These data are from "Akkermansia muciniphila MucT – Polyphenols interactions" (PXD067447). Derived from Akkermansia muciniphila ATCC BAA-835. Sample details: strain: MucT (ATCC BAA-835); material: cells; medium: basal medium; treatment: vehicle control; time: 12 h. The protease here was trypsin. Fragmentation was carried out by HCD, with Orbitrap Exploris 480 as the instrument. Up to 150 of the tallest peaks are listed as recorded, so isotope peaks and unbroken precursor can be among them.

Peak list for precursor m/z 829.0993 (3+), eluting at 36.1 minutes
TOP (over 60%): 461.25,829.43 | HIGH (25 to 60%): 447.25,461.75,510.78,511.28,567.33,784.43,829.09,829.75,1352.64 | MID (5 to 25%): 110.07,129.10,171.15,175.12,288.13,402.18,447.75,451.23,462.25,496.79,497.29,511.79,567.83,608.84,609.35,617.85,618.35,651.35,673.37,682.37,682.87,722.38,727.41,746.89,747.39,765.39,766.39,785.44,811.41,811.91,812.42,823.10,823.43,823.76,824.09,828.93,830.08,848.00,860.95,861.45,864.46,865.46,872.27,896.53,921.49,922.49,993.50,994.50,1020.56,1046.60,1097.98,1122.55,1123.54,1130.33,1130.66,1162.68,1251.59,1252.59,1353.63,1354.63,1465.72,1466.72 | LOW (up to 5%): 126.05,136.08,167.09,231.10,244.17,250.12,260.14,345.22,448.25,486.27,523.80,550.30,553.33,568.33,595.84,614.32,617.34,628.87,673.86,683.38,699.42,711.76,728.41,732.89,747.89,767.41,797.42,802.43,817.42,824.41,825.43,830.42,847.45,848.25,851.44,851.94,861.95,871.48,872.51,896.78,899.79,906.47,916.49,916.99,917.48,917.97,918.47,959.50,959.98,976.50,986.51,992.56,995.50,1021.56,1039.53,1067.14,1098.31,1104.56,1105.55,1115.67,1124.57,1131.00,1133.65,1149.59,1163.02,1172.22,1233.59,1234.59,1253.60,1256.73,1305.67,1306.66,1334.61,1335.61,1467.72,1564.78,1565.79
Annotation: 461.25 (b8++), 510.78 (b9++), 461.75 (b8++ isotope), 829.09 (prec+++), 1352.64 (y11+), 511.28 (b9++ isotope), 784.43 (b7+), 567.33 (b10++), 823.43 (prec-NH3+++), 110.07 (immonium H), 765.39 (y6+), 1465.72 (y12+), 1353.63 (y11+ isotope), 823.76 (prec-NH3+++ isotope), 1122.55 (y9+), 921.49 (b8+), 811.41 (b14++), 993.50 (y8+), 608.84 (b11-H2O++), 1251.59 (y10+), 811.91 (b14++ isotope), 567.83 (b10++ isotope), 864.46 (y7+), 1466.72 (y12+ isotope), 746.89 (b13++), 617.85 (b11++), 682.37 (b12++), 1252.59 (y10+ isotope), 1123.54 (y9+ isotope), 747.39 (b13++ isotope), 609.35 (b11-H2O++ isotope), 785.44 (b7+ isotope), 462.25 (b8++ 2nd isotope), 673.37 (b12-H2O++), 727.41 (b6+), 994.50 (y8+ isotope), 682.87 (b12++ isotope), 1020.56 (b9+), 766.39 (y6+ isotope), 451.23 (y3+), 175.12 (y1+), 922.49 (b8+ isotope), 865.46 (y7+ isotope), 860.95 (b15++), 651.35 (y5+), 511.79 (b9++ 2nd isotope), 1354.63 (y11+ 2nd isotope), 824.09 (prec-NH3+++ 2nd isotope), 861.45 (b15++ isotope), 618.35 (b11++ isotope), 812.42 (b14++ 2nd isotope), 918.47 (b16++ isotope), 1467.72 (y12+ 2nd isotope), 673.86 (b12-H2O++ isotope), 1564.78 (y13+), 917.97 (b16++), 550.30 (y4+), 747.89 (b13++ 2nd isotope), 614.32 (b5+), 1565.79 (y13+ isotope), 1133.65 (b10+), 568.33 (b10++ 2nd isotope), 1021.56 (b9+ isotope), 959.98 (b17-NH3++), 486.27 (b4+), 767.41 (b7-NH3+), 995.50 (y8+ 2nd isotope), 959.50 (b17-H2O++), 1334.61 (y11-H2O+), 728.41 (b6+ isotope), 861.95 (b15++ 2nd isotope), 1335.61 (y11-H2O+ isotope), 1253.60 (y10+ 2nd isotope), 992.56 (a9+), 231.10 (internal TE)
Proposed sequence: SRLEQLGHVLTEEEVNTVFER
Match confidence: very high, 99%
Modifications: none; Molecular formula: C107H173N31O37; Theoretical neutral mass: 2484.2609 Da; Explained intensity: 63%; Cleavages seen: 16 of 20; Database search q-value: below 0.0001; Protein: 2-isopropylmalate synthase (leuA, B2ULC1); Residues: 341-361; Taxon: Akkermansia muciniphila; Precursor neutral mass: 2484.276 Da; Order taken from the database: S1-E4, F19-E20